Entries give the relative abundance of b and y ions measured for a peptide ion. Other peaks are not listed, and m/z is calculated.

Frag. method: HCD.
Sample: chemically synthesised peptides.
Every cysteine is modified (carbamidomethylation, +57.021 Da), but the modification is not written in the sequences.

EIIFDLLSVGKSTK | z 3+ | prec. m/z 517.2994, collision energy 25
243.134|6 [b2],
335.193|1 [y3],
353.708|2 [y7(2+)],
410.250|4 [y8(2+)],
466.792|8 [y9(2+)],
520.309|4 [y5],
524.306|36 [y10(2+)],
597.840|100 [y11(2+)],
619.377|2 [y6],
654.382|48 [y12(2+)],
706.409|9 [y7],
819.493|4 [y8],
932.578|1 [y9],
1047.604|2 [y10]

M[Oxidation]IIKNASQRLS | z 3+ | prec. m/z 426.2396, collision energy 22
106.050|4 [y1],
252.150|1 [y4(2+)],
261.127|13 [b2],
295.666|7 [y5(2+)],
308.678|1 [b5(2+)],
331.185|3 [y6(2+)],
344.197|8 [b6(2+)],
374.211|7 [b3],
375.235|9 [y3],
387.713|5 [b7(2+)],
388.206|4 [y7(2+)],
452.254|24 [y8(2+)],
502.306|1 [b4],
503.294|38 [y4],
508.796|100 [y9(2+)],
529.792|3 [b9(2+)],
565.338|21 [y10(2+)],
586.334|4 [b10(2+)],
590.326|28 [y5],
616.349|4 [b5],
661.363|5 [y6],
687.386|4 [b6],
775.406|9 [y7]

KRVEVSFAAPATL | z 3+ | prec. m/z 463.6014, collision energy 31
132.102|100 [y1],
233.150|69 [y2],
257.161|3 [b4(2+)],
285.203|1 [b2],
306.695|6 [b5(2+)],
350.211|5 [b6(2+)],
401.239|10 [y4],
423.745|10 [b7(2+)],
459.264|34 [b8(2+)],
472.277|13 [y5],
494.782|65 [b9(2+)],
513.314|13 [b4],
543.314|43 [y6],
578.827|17 [b11(2+)],
612.383|14 [b5],
629.351|7 [b12(2+)],
699.415|9 [b6],
846.483|8 [b7],
917.520|23 [b8],
988.557|76 [b9],
1156.647|2 [b11]

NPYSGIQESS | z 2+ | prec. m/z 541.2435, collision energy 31
106.050|67 [y1],
193.082|100 [y2],
212.103|18 [b2],
375.166|35 [b3],
462.198|17 [b4],
519.220|48 [b5],
632.304|99 [b6],
760.362|67 [b7],
889.405|29 [b8]

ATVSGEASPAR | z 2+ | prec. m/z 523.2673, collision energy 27
173.092|17 [b2],
175.119|1 [y1],
272.160|4 [b3],
343.209|9 [y3],
359.193|10 [b4],
387.691|4 [y8(2+)],
416.214|1 [b5],
430.241|17 [y4],
437.225|20 [y9(2+)],
487.749|3 [y10(2+)],
501.278|26 [y5],
545.257|2 [b6],
616.294|1 [b7],
630.321|12 [y6],
687.342|52 [y7],
774.374|100 [y8],
873.442|25 [y9]

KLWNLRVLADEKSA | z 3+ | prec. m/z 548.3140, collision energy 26
177.087|67 [y2],
434.225|33 [y4],
542.309|67 [b4],
605.359|83 [b10(2+)],
669.880|67 [b11(2+)],
701.378|100 [y12(2+)],
733.928|83 [b12(2+)],
757.920|83 [y13(2+)]

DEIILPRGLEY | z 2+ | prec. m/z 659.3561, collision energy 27
182.081|9 [y1],
245.077|100 [b2],
311.124|2 [y2],
358.161|100 [b3],
424.237|3 [y7(2+)],
471.245|53 [b4],
480.779|2 [y8(2+)],
537.321|6 [y9(2+)],
584.329|8 [b5],
637.330|2 [y5],
734.383|85 [y6],
847.467|60 [y7],
960.551|59 [y8],
1007.588|4 [b9],
1073.635|10 [y9],
1136.631|6 [b10]

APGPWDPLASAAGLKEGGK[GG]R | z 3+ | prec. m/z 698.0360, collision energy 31
169.097|10 [b2],
175.119|4 [y1],
226.119|5 [b3],
323.171|1 [b4],
394.722|6 [y6(2+)],
451.264|2 [y7(2+)],
474.278|2 [y3],
479.775|5 [y8(2+)],
509.251|2 [b5],
515.294|4 [y9(2+)],
531.300|12 [y4],
550.812|3 [y10(2+)],
594.328|6 [y11(2+)],
624.278|8 [b6],
629.847|7 [y12(2+)],
660.342|19 [y5],
686.389|7 [y13(2+)],
734.915|100 [y14(2+)],
781.404|6 [b16(2+)],
788.437|13 [y6],
792.429|42 [y15(2+)],
834.414|5 [b8],
885.468|19 [y16(2+)],
901.521|4 [y7],
905.452|3 [b9],
933.995|17 [y17(2+)],
958.543|10 [y8],
962.505|41 [y18(2+)],
992.484|2 [b10],
1011.032|2 [y19(2+)],
1029.580|5 [y9],
1100.617|4 [y10],
1187.649|4 [y11],
1191.579|3 [b13],
1258.686|3 [y12],
1304.663|2 [b14],
1468.823|3 [y14]

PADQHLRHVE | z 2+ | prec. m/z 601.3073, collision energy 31
148.060|25 [y1],
169.097|34 [b2],
247.129|24 [y2],
284.124|69 [b3],
384.188|47 [y3],
395.720|11 [y6(2+)],
409.717|15 [b7(2+)],
412.183|26 [b4],
459.749|18 [y7(2+)],
478.246|100 [b8(2+)],
517.262|38 [y8(2+)],
527.781|46 [b9(2+)],
540.289|47 [y4],
549.242|29 [b5],
552.781|31 [y9(2+)],
653.373|62 [y5],
662.326|12 [b6],
790.432|51 [y6],
818.427|35 [b7],
918.490|26 [y7],
955.486|19 [b8],
1033.517|29 [y8],
1104.554|17 [y9]

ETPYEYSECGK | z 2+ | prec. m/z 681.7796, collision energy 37
147.113|9 [y1],
204.134|25 [y2],
231.098|10 [b2],
364.165|100 [y3],
372.155|3 [y6(2+)],
493.208|26 [y4],
566.734|18 [y9(2+)],
580.240|69 [y5],
743.303|81 [y6],
872.345|84 [y7],
999.394|5 [b8],
1035.409|71 [y8],
1132.462|26 [y9]